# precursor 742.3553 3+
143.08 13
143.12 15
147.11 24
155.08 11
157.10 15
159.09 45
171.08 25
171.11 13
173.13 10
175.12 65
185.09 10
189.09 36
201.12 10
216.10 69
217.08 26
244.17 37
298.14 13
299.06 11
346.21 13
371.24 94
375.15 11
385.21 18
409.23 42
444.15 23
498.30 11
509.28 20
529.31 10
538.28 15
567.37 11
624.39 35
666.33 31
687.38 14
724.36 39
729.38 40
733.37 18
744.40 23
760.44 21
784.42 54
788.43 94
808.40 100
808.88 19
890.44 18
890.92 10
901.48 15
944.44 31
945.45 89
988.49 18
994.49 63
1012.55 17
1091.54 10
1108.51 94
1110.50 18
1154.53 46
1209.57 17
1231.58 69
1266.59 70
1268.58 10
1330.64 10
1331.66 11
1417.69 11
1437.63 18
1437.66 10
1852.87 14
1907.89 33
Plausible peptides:
1. RATTVTGTPCQDWAAQEPHR (confidence 0.99)
Mods: none | Monoisotopic mass: 2224.0443 Da | Share of listed intensity explained: 31% | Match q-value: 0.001 | From protein: Plasminogen (PLG, P00747) | Taxon: Homo sapiens | Measured neutral mass: 2224.044 Da
Peak annotations:
143.08 13 <unknown>
143.12 15 <unknown>
147.11 24 <unknown>
155.08 11 <unknown>
157.10 15 <unknown>
159.09 45 <Imm-W>
171.08 25 <unknown>
171.11 13 <unknown>
173.13 10 <unknown>
175.12 65 <y_1>
185.09 10 <unknown>
189.09 36 <unknown>
201.12 10 <unknown>
216.10 69 <unknown>
217.08 26 <unknown>
244.17 37 <unknown>
298.14 13 <unknown>
299.06 11 <unknown>
346.21 13 <unknown>
371.24 94 <unknown>
375.15 11 <unknown>
385.21 18 <unknown>
409.23 42 <y_3>
444.15 23 <unknown>
498.30 11 <unknown>
509.28 20 <unknown>
529.31 10 <b_5>
538.28 15 <y_4>
567.37 11 <unknown>
624.39 35 <unknown>
666.33 31 <y_5>
687.38 14 <b_7>
724.36 39 <unknown>
729.38 40 <unknown>
733.37 18 <unknown>
744.40 23 <unknown>
760.44 21 <unknown>
784.42 54 <unknown>
788.43 94 <b_8>
808.40 100 <y_7>
808.88 19 <unknown>
890.44 18 <unknown>
890.92 10 <unknown>
901.48 15 <unknown>
944.44 31 <unknown>
945.45 89 <unknown>
988.49 18 <b_10>
994.49 63 <y_8>
1012.55 17 <unknown>
1091.54 10 <unknown>
1108.51 94 <unknown>
1110.50 18 <unknown>
1154.53 46 <unknown>
1209.57 17 <unknown>
1231.58 69 <b_12>
1266.59 70 <unknown>
1268.58 10 <unknown>
1330.64 10 <unknown>
1331.66 11 <unknown>
1417.69 11 <unknown>
1437.63 18 <y_12>
1437.66 10 <unknown>
1852.87 14 <unknown>
1907.89 33 <unknown>

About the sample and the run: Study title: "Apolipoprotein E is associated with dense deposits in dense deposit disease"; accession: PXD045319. In terms of species, the sample is from Homo sapiens. Sample conditions: material: laser-microdissected glomeruli (FFPE kidney biopsy); clinical group: dense deposit disease. For digestion, trypsin was used.